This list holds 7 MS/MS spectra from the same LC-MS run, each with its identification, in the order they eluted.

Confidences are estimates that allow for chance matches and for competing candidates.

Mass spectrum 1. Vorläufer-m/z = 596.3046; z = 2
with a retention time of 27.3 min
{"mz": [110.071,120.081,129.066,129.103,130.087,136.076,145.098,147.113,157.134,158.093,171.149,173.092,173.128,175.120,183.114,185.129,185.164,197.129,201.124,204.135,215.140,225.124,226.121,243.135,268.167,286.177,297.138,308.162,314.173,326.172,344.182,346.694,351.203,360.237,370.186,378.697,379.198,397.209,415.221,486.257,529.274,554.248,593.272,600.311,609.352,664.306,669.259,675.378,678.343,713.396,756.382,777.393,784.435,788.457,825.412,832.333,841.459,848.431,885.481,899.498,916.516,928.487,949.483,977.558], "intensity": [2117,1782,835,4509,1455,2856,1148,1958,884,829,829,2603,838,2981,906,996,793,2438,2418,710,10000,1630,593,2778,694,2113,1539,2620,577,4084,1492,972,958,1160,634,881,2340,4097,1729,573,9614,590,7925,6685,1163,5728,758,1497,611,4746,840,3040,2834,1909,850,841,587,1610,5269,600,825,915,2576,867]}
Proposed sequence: EITALAPSSM[Oxidation]R [high]
Mods: oxidation on M10; Bonds covered: 6 of 10; Measured neutral mass: 1190.595 Da; Order not shown by the fragments: E1-I2, P7-M10
Labelled peaks:
  175.12 y1 +R
  593.27 y5
  297.14 y5++
  664.31 y6 +A
  777.39 y7 +L
  848.43 y8 +A
  949.48 y9 +T
  243.14 b2 +EI
  344.18 b3 +T
  415.22 b4 +A
  158.09 y1-NH3
  529.27 y5-CH4SO
  600.31 y6-CH4SO
  713.40 y7-CH4SO
  784.44 y8-CH4SO
  885.48 y9-CH4SO
  225.12 b2-H2O
  326.17 b3-H2O
  397.21 b4-H2O
  215.14 a2
  268.17 internal ITA-H2O
  286.18 internal ITA

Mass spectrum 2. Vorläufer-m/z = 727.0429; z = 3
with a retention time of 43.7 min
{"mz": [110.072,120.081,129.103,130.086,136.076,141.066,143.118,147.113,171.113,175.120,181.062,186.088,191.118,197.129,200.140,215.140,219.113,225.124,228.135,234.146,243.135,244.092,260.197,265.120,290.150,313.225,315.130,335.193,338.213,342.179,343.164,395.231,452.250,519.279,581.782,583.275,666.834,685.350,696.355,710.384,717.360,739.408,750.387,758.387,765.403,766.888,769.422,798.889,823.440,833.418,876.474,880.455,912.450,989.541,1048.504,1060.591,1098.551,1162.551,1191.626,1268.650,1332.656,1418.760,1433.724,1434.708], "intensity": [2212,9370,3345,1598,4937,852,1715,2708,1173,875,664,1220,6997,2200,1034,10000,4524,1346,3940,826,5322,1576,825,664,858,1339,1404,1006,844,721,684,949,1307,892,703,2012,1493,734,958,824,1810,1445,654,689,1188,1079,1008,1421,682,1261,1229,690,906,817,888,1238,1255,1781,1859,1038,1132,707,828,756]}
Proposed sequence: ELLGGLYTGINSQHITM[Oxidation]TSK [high]
Mods: oxidation on M17; Bonds covered: 13 of 19; Measured neutral mass: 2178.107 Da; Order not shown by the fragments: E1-L2, G4-L6, G9-I10, S12-Q13, T16-M17
Labelled peaks:
  147.11 y1 +K
  234.15 y2 +S
  335.19 y3 +T
  583.28 y5 +TM[Oxidation]
  696.36 y6 +I
  833.42 y7 +H
  1048.50 y9 +SQ
  1162.55 y10 +N
  581.78 y10++
  1332.66 y12 +GI
  666.83 y12++
  1433.72 y13 +T
  717.36 y13++
  798.89 y14++ +Y
  912.45 y17++ +GGL
  243.14 b2 +EL
  129.10 y1-H2O
  130.09 y1-NH3
  519.28 y5-CH4SO
  769.42 y7-CH4SO
  1098.55 y10-CH4SO
  766.89 y14-CH4SO++
  880.46 y17-CH4SO++
  225.12 b2-H2O
  338.21 b3-H2O
  395.23 b4-H2O
  452.25 b5-H2O
  215.14 a2
  143.12 internal LG-CO
  171.11 internal LG
  200.14 internal IN-CO
  228.14 internal IN
  265.12 internal YT
  110.07 imm. H
  136.08 imm. Y

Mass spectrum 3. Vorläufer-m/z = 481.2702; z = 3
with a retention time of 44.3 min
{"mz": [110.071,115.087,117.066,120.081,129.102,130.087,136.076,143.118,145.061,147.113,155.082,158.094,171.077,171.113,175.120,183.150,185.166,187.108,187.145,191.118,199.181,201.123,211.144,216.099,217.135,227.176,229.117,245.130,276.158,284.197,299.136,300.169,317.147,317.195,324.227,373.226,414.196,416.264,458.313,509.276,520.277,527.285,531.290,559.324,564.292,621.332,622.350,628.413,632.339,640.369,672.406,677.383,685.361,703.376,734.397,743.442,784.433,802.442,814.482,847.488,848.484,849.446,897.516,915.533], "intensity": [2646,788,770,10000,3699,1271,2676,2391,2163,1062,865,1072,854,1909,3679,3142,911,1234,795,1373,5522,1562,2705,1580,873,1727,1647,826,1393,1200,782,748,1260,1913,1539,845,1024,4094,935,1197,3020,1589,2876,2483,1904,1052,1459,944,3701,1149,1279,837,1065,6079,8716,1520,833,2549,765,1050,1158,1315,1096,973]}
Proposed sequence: SGATPILVATDVAAR [high]
Mods: none; Bonds covered: 12 of 14; Measured neutral mass: 1440.789 Da; Order not shown by the fragments: S1-G2
Labelled peaks:
  175.12 y1 +R
  317.20 y3 +AA
  416.26 y4 +V
  531.29 y5 +D
  632.34 y6 +T
  703.38 y7 +A
  802.44 y8 +V
  915.53 y9 +L
  145.06 b2 +SG
  216.10 b3 +A
  317.15 b4 +T
  414.20 b5 +P
  527.29 b6 +I
  640.37 b7 +L
  158.09 y1-NH3
  300.17 y3-NH3
  685.36 y7-H2O
  784.43 y8-H2O
  897.52 y9-H2O
  299.14 b4-H2O
  509.28 b6-H2O
  117.07 a2
  284.20 internal LVA
  324.23 internal PIL
Another precursor seems to contribute: FADGLAVLR (2+), giving y4 458.31, y6 628.41, y7 743.44, y8 814.48

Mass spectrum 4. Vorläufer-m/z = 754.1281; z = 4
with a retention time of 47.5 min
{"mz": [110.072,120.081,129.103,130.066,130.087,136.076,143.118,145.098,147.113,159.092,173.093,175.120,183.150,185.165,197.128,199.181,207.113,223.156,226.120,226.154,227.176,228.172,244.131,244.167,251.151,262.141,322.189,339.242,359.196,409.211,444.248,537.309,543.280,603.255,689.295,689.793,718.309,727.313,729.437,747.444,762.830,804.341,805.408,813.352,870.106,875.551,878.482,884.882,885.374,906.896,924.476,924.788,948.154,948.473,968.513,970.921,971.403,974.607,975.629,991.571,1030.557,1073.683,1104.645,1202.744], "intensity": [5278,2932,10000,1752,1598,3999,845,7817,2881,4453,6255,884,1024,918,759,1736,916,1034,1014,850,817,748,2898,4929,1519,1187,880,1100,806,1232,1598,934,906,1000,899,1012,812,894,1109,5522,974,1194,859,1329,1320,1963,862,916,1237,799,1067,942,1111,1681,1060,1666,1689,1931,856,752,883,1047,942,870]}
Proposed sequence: TAAYGHFGRDDADFTWEVVKPLKFDK [high]
Mods: none; Bonds covered: 13 of 25; Measured neutral mass: 3012.483 Da; Order not shown by the fragments: T1-A2, Y4-D13, W16-E17, P21-L22
Labelled peaks:
  147.11 y1 +K
  262.14 y2 +D
  409.21 y3 +F
  537.31 y4 +K
  747.44 y6 +PL
  875.55 y7 +K
  974.61 y8 +V
  1073.68 y9 +V
  173.09 b2 +TA
  244.13 b3 +A
  689.30 b13++
  762.83 b14++ +F
  813.35 b15++ +T
  970.92 b17++ +WE
  129.10 y1-H2O
  130.09 y1-NH3
  729.44 y6-H2O
  226.12 b3-H2O
  804.34 b15-H2O++
  145.10 a2
  228.17 internal VK
  339.24 internal KPL
  110.07 imm. H
  120.08 imm. F
  136.08 imm. Y
  159.09 imm. W
  689.79 b13++ 13C
Another precursor seems to contribute: HLAPFLPSHPVVPTGGIPSPDK (3+), giving b2 251.15, b3 322.19, y3 359.20, y5 543.28, y10 968.51

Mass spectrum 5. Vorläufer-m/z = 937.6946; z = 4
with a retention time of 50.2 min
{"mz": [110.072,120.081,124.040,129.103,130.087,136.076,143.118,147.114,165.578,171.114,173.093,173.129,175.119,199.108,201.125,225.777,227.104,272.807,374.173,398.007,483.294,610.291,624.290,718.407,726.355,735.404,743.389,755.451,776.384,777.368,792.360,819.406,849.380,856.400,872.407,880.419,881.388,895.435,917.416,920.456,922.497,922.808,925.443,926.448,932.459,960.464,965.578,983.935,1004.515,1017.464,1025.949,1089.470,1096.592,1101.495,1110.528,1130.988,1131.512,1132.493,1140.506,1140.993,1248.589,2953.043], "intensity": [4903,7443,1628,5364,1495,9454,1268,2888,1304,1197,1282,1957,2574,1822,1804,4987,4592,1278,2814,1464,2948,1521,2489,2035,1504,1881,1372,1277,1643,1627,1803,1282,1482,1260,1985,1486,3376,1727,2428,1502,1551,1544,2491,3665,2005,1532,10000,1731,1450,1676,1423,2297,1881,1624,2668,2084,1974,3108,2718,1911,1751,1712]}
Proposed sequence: RPEEIGAGDQGHM[Oxidation]FGYATDETPEFMPLSHVLATK [fairly high]
Mods: oxidation on M13; Bonds covered: 9 of 33; Measured neutral mass: 3746.749 Da; Order not shown by the fragments: R1-D9, Q10-G11, M13-Y16, A17-E20, P22-M25, P26-L27, S28-T33
Labelled peaks:
  147.11 y1 +K
  755.45 y7
  965.58 y9 +PL
  483.29 y9++
  735.40 y13++
  925.44 b9
  1110.53 b11 +QG
  624.29 b12++ +H
  881.39 b16++
  1089.47 b20++
  129.10 y1-H2O
  130.09 y1-NH3
  1130.99 b21-H2O++
  374.17 internal PEF
  110.07 imm. H
  120.08 imm. F
  136.08 imm. Y

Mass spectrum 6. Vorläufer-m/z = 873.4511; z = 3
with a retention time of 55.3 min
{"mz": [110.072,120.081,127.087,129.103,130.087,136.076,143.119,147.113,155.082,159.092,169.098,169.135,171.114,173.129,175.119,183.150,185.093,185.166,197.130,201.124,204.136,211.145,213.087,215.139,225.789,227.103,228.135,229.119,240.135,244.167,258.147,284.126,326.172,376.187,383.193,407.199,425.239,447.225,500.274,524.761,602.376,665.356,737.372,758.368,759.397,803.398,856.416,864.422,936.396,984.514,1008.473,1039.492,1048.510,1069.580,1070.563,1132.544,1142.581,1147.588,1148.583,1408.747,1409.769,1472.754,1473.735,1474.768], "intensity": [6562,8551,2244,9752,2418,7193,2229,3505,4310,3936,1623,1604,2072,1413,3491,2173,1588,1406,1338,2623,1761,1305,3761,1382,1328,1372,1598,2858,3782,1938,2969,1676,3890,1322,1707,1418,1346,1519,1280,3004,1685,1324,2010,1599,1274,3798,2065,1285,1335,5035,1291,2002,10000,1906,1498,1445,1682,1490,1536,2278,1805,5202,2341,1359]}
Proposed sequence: LGTEVTVVEFAPDIVPSM[Oxidation]DGEIRK [fairly high]
Mods: oxidation on M18; Bonds covered: 8 of 23; Measured neutral mass: 2617.331 Da; Order not shown by the fragments: L1-G2, T3-V5, T6-A11, P12-I14, P16-S17, M18-D19, G20-R23
Labelled peaks:
  147.11 y1 +K
  602.38 y5
  864.42 y7 +M[Oxidation]D
  1048.51 y9 +PS
  524.76 y9++
  1147.59 y10 +V
  1472.75 y13 +PDI
  171.11 b2 +LG
  500.27 b5 +TEV
  129.10 y1-H2O
  130.09 y1-NH3
  984.51 y9-CH4SO
  1408.75 y13-CH4SO
  383.19 b4-H2O
  143.12 a2
  244.17 a3
  284.13 internal APD
  326.17 internal PDI
  376.19 internal VEF
  425.24 internal PDIV
  447.23 internal VEFA
  120.08 imm. F
  1148.58 y10 13C

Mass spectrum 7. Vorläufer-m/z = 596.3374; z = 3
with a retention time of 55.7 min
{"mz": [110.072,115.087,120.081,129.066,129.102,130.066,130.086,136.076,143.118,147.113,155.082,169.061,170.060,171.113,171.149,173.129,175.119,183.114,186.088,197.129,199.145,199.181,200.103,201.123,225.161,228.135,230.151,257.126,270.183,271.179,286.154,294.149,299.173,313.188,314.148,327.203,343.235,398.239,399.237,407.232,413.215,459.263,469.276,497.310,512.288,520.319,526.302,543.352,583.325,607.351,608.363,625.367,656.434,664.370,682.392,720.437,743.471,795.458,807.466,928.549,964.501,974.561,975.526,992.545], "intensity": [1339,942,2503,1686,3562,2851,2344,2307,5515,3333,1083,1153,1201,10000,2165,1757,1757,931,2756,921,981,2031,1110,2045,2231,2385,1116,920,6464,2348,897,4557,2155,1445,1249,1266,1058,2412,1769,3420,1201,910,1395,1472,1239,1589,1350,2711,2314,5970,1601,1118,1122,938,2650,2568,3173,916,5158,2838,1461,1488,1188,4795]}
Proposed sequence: VAVVGAAGGIGQSLSLLM[Oxidation]K [fairly high]
Mods: oxidation on M18; Bonds covered: 13 of 18; Measured neutral mass: 1785.990 Da; Order not shown by the fragments: V1-A2, V4-A6, A7-G8, G11-Q12
Labelled peaks:
  147.11 y1 +K
  294.15 y2 +M[Oxidation]
  407.23 y3 +L
  520.32 y4 +L
  607.35 y5 +S
  720.44 y6 +L
  807.47 y7 +S
  992.55 y9 +GQ
  171.11 b2 +VA
  270.18 b3 +V
  497.31 b6 +VGA
  625.37 b8 +AG
  682.39 b9 +G
  129.10 y1-H2O
  130.09 y1-NH3
  230.15 y2-CH4SO
  343.24 y3-CH4SO
  543.35 y5-CH4SO
  656.43 y6-CH4SO
  743.47 y7-CH4SO
  459.26 y8-H2O++
  928.55 y9-CH4SO
  975.53 y9-NH3
  143.12 a2
  129.07 internal GA
  171.15 internal VV-CO
  173.13 internal SL-CO
  183.11 internal SL-H2O
  186.09 internal GQ
  199.15 internal VV
  200.10 internal GAA
  201.12 internal SL
  228.14 internal VGA
  257.13 internal GAAG
  299.17 internal IGQ
  327.20 internal AVVG

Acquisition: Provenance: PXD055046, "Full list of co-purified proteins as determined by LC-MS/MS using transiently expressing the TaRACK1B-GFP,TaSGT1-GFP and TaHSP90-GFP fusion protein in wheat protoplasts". This one is from Triticum aestivum. Experimental condition: material: protoplasts; genotype: transient expression of TaSGT1-GFP; treatment: bait TaSGT1-GFP; time: 16 h after transfection; extract: immunoprecipitation eluate. Digestion of the proteins employed trypsin. Peptides were fragmented with HCD.